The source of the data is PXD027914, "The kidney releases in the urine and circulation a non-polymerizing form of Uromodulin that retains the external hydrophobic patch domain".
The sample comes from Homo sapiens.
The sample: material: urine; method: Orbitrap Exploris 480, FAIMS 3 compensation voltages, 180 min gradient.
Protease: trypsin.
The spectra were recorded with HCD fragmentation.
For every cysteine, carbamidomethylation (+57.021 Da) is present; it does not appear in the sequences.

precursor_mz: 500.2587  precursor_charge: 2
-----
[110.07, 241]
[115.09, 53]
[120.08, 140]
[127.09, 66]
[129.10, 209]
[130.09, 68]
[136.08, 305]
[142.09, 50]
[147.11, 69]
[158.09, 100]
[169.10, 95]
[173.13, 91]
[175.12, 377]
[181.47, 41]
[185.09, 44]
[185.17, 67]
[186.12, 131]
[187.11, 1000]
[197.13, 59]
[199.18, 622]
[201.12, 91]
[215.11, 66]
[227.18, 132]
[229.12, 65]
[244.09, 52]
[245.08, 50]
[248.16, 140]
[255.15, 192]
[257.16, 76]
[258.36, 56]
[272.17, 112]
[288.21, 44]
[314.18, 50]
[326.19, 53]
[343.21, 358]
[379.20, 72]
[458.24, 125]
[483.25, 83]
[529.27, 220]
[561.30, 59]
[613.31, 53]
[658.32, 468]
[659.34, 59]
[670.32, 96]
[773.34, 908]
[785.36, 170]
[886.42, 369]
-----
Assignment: ILDEADAPR
Confidence: near certain
Formula: C42H70N12O16 | Theoretical neutral mass: 998.5033 Da | Mass error: -0.4 ppm | Cleavages seen: 8 of 8 | From protein: Protocadherin alpha-12 (PCDHA12, Q9UN75) | Location: 636-644 | Protein's organism: Homo sapiens | Measured neutral mass: 998.503 Da
Fragment matches: y1-NH3+ = 158.09; internal AP = 169.10; y1+ = 175.12; a2+ = 199.18; internal LD-CO = 201.12; b2+ = 227.18; internal LD = 229.12; internal DE = 245.08; y2-NH3+ = 255.15; y2+ = 272.17; y3-NH3+ = 326.19; y3+ = 343.21; y4+ = 458.24; y5+ = 529.27; y6+ = 658.32; y7+ = 773.34; y8+ = 886.42